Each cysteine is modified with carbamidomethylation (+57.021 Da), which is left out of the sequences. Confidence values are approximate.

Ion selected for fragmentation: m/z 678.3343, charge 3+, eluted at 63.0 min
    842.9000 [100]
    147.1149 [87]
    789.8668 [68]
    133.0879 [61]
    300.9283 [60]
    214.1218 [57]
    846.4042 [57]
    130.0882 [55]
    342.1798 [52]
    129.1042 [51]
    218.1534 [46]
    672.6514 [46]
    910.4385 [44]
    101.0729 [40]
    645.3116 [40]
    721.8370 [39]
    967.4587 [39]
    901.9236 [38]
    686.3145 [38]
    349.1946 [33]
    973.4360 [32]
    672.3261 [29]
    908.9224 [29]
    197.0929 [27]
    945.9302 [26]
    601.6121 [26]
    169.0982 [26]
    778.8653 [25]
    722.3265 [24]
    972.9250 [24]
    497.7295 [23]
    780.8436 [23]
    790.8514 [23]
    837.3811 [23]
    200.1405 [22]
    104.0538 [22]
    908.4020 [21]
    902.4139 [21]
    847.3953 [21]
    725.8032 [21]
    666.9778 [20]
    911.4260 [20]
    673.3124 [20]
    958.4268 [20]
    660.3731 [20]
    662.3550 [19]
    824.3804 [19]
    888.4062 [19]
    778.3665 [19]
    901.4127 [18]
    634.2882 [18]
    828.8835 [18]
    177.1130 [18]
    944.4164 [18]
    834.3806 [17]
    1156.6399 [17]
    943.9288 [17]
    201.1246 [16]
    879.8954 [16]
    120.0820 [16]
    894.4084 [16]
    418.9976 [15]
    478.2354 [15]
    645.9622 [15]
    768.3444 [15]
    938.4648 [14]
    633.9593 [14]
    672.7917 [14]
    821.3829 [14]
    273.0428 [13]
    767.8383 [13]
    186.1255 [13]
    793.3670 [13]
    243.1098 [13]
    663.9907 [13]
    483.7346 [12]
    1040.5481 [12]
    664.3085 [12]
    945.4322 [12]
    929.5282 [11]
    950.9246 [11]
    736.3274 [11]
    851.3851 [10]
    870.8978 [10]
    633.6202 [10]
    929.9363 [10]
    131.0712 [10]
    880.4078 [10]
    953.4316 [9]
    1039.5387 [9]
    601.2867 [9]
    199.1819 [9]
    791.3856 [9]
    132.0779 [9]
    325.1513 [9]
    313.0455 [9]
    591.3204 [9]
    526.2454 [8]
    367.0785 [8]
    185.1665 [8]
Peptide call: VNQIGTLTETFEAIEMAK + a calcium ion in place of two protons (+37.947 Da) (site open)
Conf.: probable
Precursor neutral mass: 2031.981 Da
Annotated peaks: y1 147.1149, y14²⁺ 789.8668, b2 214.1218, y15²⁺ 846.4042, y1-NH3 130.0882, b3 342.1798, y1-H2O 129.1042, y2 218.1534, p-NH3³⁺ 672.6514, y16²⁺ 910.4385, Imm-Q 101.0729, y17³⁺ 645.3116, y17²⁺ 967.4587, y16-NH3²⁺ 901.9236, y3 349.1946, p-H2O³⁺ 672.3261, b2-NH3 197.0929, y14-H2O²⁺ 780.8436, y15-H2O²⁺ 837.3811, y2-H2O 200.1405, Imm-M 104.0538, y17-H2O²⁺ 958.4268, y6 662.3550, y16-H2O²⁺ 901.4127, y2-NH3 201.1246, Imm-F 120.0820, y4 478.2354, y8 938.4648, a2 186.1255, y9 1039.5387, y7 791.3856, b3-NH3 325.1513, y5 591.3204

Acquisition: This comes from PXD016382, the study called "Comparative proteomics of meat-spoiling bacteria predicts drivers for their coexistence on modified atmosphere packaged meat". Sample conditions: material: bacterial cells; medium: meat simulation medium; time: exponential growth phase. Proteins were cut into peptides with trypsin. Recorded with HCD fragmentation (instrument: Q Exactive HF-X).